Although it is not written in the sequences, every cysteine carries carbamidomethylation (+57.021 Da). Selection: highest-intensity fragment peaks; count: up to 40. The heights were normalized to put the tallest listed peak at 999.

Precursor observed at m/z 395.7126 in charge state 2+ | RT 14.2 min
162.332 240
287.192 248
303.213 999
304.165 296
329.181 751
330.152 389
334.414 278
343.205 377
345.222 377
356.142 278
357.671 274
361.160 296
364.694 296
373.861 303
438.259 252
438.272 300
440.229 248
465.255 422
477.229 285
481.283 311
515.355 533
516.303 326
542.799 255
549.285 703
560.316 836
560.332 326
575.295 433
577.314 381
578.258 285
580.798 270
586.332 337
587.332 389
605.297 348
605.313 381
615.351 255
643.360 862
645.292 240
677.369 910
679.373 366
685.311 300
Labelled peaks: 303.213 (y2 +KR), 586.332 (y5 +APD), 643.360 (y6 +G)
Possible sequences:
  FGAPDKR | 90%
Mods: none
Theoretical neutral mass: 789.4133 Da
Mass error: -3.4 ppm
Bond coverage: 3 of 6
Source protein: Protein PRRC2A (PRRC2A, P48634)

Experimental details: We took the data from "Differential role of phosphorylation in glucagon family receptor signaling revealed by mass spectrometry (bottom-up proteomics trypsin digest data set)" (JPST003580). The biological source of the sample is Homo sapiens. Recorded for this sample: strain: FreeStyle 293-F; material: cells; treatment: biotinylated GCGR agonist; dose: 1 µM; time: 10 min. Proteolysis: trypsin.